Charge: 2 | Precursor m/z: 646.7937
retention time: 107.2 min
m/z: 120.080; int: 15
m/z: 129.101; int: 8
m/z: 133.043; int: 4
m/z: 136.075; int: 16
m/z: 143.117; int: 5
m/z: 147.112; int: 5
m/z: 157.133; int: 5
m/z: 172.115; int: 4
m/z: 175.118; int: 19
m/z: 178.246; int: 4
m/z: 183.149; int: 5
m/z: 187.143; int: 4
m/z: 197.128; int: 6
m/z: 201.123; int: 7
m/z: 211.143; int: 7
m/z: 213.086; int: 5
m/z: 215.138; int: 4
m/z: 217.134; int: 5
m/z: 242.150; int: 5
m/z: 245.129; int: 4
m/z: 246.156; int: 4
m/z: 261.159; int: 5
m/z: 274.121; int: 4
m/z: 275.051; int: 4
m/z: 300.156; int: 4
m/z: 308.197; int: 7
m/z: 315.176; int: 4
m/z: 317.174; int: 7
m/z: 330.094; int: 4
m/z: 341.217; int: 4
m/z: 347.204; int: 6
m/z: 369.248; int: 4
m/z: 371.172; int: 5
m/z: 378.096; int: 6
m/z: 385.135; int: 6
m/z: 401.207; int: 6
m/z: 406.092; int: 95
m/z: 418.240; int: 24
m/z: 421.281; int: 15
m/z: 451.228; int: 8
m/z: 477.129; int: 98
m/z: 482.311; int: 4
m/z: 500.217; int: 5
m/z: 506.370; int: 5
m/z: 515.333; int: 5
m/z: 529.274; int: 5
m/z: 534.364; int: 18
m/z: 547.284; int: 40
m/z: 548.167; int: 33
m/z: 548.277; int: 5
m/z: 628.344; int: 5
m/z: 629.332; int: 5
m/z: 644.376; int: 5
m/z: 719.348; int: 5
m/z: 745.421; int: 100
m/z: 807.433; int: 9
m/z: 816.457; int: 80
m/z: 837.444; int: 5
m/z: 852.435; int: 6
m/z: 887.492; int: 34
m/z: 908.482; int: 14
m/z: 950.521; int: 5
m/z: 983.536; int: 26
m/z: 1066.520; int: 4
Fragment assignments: [(175.118, "y1"), (246.156, "y2"), (347.204, "y3"), (418.240, "y4"), (547.284, "y5"), (745.421, "y7"), (816.457, "y8"), (887.492, "y9"), (275.051, "b2"), (406.092, "b3"), (477.129, "b4"), (548.167, "b5"), (529.274, "y5-H2O"), (628.344, "y6-H2O"), (378.096, "a3"), (242.150, "int. AAV"), (274.121, "int. MAA"), (300.156, "int. VEA"), (341.217, "int. AAVV")]
Peptide call: C[Pyro-carbamidomethyl]MMAAVVEATAR
Confidence: 0.75

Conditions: Recorded for this sample: organism: Cuerna striata; material: spermatostyles (pooled from several males); extract: SDS-PAGE gel slice, in-gel tryptic digest; fraction: gel slice 2. Protease used: trypsin. These spectra were measured on Orbitrap Fusion Lumos.